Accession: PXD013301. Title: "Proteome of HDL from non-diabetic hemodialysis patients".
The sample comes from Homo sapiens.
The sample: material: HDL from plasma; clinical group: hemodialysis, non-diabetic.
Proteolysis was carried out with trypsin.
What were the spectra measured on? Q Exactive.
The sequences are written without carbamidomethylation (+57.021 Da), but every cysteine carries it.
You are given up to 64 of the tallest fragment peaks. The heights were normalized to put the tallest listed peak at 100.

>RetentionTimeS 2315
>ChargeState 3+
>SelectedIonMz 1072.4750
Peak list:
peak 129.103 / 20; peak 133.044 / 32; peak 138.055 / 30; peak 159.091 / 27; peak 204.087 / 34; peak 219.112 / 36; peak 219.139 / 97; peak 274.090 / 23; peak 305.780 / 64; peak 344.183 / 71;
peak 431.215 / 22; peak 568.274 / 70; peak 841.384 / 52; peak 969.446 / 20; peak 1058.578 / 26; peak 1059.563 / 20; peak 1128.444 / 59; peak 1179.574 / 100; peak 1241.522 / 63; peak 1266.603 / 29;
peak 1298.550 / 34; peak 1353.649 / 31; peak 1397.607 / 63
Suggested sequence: GWDAHTTCQALGVCGTM(ox)SSPLQCIHSPDL
Conf.: 0.90
Other possibilities: none in contention
Elemental formula: C133H207N39O46S4; Calculated mass: 3214.3940 Da; Mass error: +2.8 ppm; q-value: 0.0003; Source protein: Pulmonary surfactant-associated protein B (SFTPB, P07988); Residues: 353-381; Organism: Homo sapiens; Order not shown by the fragments: G1-A10, C14-M17, P20-L21, C23-I24, P27-L29
Fragment ions: 344.183 -> y3 | 431.215 -> y4 | 568.274 -> y5 | 841.384 -> y7 | 969.446 -> y8 | 1179.574 -> y10 | 1266.603 -> y11 | 1353.649 -> y12 | 1128.444 -> b10 | 1241.522 -> b11 | 1298.550 -> b12 | 1397.607 -> b13 | 133.044 -> C(cam) immonium | 159.091 -> W immonium